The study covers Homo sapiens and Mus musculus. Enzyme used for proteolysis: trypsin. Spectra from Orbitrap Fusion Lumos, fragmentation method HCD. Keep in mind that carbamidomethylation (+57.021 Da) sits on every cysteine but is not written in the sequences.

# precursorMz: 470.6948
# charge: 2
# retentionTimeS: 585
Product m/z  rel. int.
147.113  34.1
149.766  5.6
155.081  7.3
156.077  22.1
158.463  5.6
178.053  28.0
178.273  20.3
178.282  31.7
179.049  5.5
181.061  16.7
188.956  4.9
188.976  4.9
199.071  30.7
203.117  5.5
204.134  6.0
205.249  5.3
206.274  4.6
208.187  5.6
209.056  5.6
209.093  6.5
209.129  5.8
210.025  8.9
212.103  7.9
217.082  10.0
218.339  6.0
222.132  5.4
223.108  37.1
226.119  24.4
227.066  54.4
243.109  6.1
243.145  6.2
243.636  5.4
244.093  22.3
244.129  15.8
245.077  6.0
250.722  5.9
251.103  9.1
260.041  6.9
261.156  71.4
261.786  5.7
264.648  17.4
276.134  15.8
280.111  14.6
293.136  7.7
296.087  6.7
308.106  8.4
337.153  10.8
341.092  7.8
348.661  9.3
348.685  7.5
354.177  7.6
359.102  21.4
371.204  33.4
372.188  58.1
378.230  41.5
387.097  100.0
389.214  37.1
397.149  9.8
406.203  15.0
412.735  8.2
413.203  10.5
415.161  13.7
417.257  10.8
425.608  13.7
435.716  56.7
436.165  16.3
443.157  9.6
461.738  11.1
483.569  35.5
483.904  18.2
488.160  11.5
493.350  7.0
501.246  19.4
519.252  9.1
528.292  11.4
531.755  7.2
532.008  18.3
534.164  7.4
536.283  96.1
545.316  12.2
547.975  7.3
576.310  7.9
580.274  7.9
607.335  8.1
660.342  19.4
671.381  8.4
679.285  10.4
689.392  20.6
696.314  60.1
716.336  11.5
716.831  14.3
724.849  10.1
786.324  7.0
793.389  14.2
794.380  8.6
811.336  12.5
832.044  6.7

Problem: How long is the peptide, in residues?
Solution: 7 residues long.

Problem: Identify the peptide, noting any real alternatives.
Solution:
1) EDCFQNK	high

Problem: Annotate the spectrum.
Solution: 147.113 [y1], 217.082 [a2], 227.066 [b2-H2O], 243.145 [y2-H2O], 244.129 [y2-NH3], 245.077 [b2], 261.156 [y2], 348.661 [y5^2], 371.204 [y3-H2O], 372.188 [y3-NH3], 387.097 [b3-H2O], 389.214 [y3], 436.165 [int(CFQ)], 519.252 [y4-NH3], 534.164 [b4-H2O], 536.283 [y4], 679.285 [y5-NH3], 696.314 [y5], 811.336 [y6]

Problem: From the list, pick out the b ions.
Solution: b2.